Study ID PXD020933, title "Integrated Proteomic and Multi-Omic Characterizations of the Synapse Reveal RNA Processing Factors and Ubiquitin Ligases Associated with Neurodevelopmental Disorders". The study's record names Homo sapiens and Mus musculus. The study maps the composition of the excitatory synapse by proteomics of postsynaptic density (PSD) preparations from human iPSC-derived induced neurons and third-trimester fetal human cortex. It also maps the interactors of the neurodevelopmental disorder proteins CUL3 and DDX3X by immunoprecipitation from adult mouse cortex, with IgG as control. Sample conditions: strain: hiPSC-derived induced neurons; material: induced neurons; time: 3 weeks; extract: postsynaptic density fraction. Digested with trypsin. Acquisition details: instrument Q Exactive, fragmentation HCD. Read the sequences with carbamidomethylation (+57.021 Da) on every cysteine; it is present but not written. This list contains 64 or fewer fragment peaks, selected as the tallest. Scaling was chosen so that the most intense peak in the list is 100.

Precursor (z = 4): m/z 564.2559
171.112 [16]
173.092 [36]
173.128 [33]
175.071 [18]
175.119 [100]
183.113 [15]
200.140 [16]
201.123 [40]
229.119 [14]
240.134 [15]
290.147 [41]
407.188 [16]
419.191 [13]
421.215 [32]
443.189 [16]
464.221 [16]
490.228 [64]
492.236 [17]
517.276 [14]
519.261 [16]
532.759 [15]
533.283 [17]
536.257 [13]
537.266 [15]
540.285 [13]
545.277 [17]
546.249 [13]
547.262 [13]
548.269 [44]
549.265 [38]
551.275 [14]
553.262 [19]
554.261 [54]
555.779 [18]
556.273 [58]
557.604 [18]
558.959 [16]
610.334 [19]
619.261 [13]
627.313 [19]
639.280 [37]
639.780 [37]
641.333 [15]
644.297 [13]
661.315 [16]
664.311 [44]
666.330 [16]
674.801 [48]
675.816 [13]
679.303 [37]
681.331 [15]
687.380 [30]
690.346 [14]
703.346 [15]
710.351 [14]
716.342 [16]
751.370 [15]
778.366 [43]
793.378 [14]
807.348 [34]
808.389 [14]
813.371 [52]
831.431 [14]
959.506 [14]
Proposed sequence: DSESHLAEDRHAVSTEAEDR
Confidence: 0.90
Intensity explained: 26%
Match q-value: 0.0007
Source protein: Ankyrin-2 (ANK2, Q01484)
Location: 2738-2757
Protein's organism: Homo sapiens
Precursor neutral mass: 2252.994 Da
Residues the ladder does not order: D1-H11, S14-T15
Identified fragments:
  175.071 a2
  175.119 y1
  290.147 y2
  419.191 y3
  490.228 y4
  619.261 y5
  639.280 b11 2+
  639.780 b11 2+ M+1
  674.801 b12 2+
  807.348 y7